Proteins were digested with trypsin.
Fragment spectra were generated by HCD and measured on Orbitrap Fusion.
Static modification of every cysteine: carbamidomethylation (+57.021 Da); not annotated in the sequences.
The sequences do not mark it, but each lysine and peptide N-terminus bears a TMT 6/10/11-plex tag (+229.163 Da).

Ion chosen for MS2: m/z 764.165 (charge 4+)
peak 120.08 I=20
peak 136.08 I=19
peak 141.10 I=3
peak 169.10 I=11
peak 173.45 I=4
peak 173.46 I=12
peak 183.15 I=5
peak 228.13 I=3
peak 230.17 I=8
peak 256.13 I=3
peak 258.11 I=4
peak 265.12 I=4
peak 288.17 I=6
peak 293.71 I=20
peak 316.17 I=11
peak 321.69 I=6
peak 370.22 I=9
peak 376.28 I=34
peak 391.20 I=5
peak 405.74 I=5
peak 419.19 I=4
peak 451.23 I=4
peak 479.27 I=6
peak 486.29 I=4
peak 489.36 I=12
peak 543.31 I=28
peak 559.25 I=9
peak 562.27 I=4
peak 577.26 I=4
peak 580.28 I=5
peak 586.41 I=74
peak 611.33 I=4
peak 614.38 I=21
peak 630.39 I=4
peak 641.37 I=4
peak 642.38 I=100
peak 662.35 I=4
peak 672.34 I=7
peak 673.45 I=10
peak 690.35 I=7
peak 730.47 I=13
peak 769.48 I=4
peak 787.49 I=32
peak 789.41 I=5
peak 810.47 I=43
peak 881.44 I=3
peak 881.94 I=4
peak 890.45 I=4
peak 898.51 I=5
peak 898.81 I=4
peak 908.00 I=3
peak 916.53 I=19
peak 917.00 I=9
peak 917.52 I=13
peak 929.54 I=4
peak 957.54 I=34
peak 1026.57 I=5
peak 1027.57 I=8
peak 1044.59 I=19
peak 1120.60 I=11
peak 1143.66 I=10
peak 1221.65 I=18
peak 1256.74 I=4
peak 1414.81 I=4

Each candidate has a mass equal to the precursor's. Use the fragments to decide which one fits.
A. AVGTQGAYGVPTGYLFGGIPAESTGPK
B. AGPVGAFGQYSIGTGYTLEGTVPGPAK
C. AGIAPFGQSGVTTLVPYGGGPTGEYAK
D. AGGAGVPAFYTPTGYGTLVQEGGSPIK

It's D: AGGAGVPAFYTPTGYGTLVQEGGSPIK.

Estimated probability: 99%
Peaks accounted for: 120.08 (imm. F) | 136.08 (imm. Y) | 141.10 (int. PA-28) | 169.10 (int. PA) | 228.13 (int. VQ) | 230.17 (tag ion) | 256.13 (int. PTG) | 258.11 (int. QE) | 265.12 (int. YT) | 293.71 (y3^2) | 316.17 (int. PAF) | 376.28 (y1) | 419.19 (int. PTGY) | 486.29 (b4) | 489.36 (y2) | 543.31 (b5) | 577.26 (int. PTGYGT) | 580.28 (int. PAFYT) | 586.41 (y3) | 614.38 (a6) | 642.38 (b6) | 673.45 (y4) | 730.47 (y5) | 769.48 (y6-18) | 787.49 (y6) | 810.47 (b8) | 898.51 (y7-18) | 908.00 (y16-18^2) | 916.53 (y7) | 917.00 (y16^2) | 929.54 (a9) | 957.54 (b9) | 1026.57 (y8-18) | 1027.57 (y8-17) | 1044.59 (y8) | 1120.60 (b10) | 1143.66 (y9) | 1221.65 (b11) | 1256.74 (y10) | 1414.81 (y12)